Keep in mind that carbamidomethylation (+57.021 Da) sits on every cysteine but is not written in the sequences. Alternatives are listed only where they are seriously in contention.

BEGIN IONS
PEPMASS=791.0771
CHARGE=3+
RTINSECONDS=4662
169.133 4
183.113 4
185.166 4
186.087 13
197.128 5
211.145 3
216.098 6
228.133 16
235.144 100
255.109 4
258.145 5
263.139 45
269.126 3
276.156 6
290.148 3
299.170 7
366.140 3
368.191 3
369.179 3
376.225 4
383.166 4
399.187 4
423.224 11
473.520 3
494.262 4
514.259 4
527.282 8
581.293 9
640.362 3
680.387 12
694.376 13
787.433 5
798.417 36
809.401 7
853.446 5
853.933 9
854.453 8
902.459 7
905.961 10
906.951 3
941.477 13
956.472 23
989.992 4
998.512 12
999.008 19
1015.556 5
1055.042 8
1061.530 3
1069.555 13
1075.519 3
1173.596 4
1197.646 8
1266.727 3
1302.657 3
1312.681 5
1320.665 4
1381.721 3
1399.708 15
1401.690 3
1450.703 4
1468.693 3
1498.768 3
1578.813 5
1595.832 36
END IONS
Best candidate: YVINASQPVSDKIFDLSAFEK
P(correct): 0.99
PTMs: none | Elemental formula: C109H167N25O34 | Monoisotopic mass: 2370.2107 Da | Error: -0.5 ppm | Bond coverage: 17 of 20 | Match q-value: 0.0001 | Source protein: Ribosomal protein L22e (ASPBRDRAFT_117328, A0A1L9UWA8) | Location: 13-33 | Precursor neutral mass: 2370.209 Da
Annotation:
276.16  y2
423.22  y3
494.26  y4
581.29  y5
694.38  y6
809.40  y7
956.47  y8
1069.56  y9
1197.65  y10
1312.68  y11
1399.71  y12
1498.77  y13
1595.83  y14
798.42  y14++
905.96  y16++
941.48  y17++
998.51  y18++
1055.04  y19++
263.14  b2
376.23  b3
1302.66  b12
258.15  y2-H2O
1381.72  y12-H2O
1578.81  y14-NH3
853.45  y15-H2O++
853.93  y15-NH3++
989.99  y18-NH3++
235.14  a2
169.13  internal-PV-CO
186.09  internal-NA
197.13  internal-PV
216.10  internal-SQ
228.13  internal-IN
299.17  internal-INA
399.19  internal-PVSD
527.28  internal-PVSDK
640.36  internal-PVSDKI
999.01  y18++ M+1

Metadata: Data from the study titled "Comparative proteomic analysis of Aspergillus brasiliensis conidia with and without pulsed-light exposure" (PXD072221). Species sampled: Aspergillus brasiliensis CBS 101740. Recorded for this sample: strain: CBS 101740; material: conidia; treatment: pulsed light; dose: 1.24 J/cm2. The protease here was trypsin. Instrument used: Q Exactive HF.